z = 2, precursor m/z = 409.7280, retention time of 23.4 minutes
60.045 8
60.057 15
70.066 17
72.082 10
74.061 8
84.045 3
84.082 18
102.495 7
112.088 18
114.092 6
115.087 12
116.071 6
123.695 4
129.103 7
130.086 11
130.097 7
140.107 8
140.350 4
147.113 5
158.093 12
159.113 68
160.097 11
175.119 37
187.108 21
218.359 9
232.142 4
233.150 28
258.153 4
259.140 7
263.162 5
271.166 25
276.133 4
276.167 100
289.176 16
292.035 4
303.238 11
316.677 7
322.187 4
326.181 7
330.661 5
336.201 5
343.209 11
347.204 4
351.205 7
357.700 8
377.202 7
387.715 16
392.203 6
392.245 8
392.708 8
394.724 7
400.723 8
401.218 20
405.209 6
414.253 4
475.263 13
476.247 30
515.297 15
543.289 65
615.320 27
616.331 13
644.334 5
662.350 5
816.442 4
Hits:
  SVRAETR (prob. 0.95)
Molecular formula: C32H59N13O12; Monoisotopic mass: 817.4406 Da; Precursor error: +1.0 ppm; Matched intensity: 58%; Neutral mass: 817.441 Da
Interpreted peaks: 276.17 [y2]; 159.11 [a2]; 543.29 [b5]; 175.12 [y1]; 476.25 [y4]; 615.32 [y5-NH3]; 187.11 [b2]; 401.22 [precursor-NH3 2+]; 112.09 [imm. R-NH3]; 515.30 [a5]; 158.09 [y1-NH3]; 343.21 [b3]; 72.08 [imm. V]; 74.06 [imm. T]; 400.72 [precursor-H2O 2+]; 357.70 [y6-NH3 2+]; 60.05 [a1]; 259.14 [y2-NH3]; 316.68 [y5 2+]; 326.18 [b3-NH3]; 405.21 [y3]; 644.33 [b6]; 258.15 [y2-H2O]; 84.05 [imm. E-H2O]

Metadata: Taxonomy: Homo sapiens. Experimental condition: strain: U2OS; material: cells (histone gel bands from total extract). Enzyme used for proteolysis: trypsin. For these measurements the instrument was Q Exactive HF and fragmentation was done by HCD.